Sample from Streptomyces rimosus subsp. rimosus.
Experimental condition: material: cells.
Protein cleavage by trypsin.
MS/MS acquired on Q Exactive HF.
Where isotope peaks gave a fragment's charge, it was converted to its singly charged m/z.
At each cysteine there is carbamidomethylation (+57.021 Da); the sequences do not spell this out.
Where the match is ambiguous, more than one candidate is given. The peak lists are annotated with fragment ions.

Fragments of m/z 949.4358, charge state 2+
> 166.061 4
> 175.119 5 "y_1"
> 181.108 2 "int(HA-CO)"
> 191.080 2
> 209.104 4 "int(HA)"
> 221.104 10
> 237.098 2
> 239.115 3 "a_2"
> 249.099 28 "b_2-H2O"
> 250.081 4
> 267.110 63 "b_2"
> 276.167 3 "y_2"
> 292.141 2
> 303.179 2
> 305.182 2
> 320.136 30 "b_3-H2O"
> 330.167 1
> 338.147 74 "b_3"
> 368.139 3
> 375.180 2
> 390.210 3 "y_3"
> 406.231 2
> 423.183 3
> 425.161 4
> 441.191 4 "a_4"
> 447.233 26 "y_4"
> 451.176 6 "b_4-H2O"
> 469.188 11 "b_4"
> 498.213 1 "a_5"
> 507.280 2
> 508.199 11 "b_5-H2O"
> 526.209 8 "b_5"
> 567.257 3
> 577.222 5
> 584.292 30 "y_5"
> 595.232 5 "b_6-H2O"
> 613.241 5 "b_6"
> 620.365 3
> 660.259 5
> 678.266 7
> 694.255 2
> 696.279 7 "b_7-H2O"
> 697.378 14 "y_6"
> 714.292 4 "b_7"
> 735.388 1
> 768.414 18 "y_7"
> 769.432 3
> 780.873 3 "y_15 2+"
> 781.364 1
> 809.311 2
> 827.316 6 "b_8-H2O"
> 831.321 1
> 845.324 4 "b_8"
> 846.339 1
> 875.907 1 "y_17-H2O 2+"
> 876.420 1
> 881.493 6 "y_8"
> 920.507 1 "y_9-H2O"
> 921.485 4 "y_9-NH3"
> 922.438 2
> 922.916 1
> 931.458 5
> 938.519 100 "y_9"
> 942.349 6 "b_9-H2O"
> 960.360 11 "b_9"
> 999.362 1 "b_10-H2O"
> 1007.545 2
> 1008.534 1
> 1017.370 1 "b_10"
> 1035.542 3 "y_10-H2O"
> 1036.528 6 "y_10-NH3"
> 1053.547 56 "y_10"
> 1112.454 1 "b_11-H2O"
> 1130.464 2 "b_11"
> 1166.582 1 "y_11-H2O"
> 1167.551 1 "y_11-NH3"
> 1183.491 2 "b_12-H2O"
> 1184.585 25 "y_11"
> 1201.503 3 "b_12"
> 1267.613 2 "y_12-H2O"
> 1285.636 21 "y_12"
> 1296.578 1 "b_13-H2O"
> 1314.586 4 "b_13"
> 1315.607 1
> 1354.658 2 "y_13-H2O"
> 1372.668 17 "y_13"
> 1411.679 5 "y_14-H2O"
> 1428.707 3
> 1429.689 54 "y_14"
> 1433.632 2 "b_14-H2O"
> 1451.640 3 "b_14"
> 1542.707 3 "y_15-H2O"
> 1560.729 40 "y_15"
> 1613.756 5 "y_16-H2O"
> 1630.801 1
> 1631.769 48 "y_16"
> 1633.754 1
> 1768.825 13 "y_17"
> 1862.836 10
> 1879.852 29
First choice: EHAMGSTMN[Deamidated]GIALHGNTR
Assignment confidence: high, 99%
Theoretical neutral mass: 1896.8571 Da | Precursor mass error: -0.0 ppm | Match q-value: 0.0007 | Protein's organism: Streptomyces rimosus | Order not fixed by the main ion series: none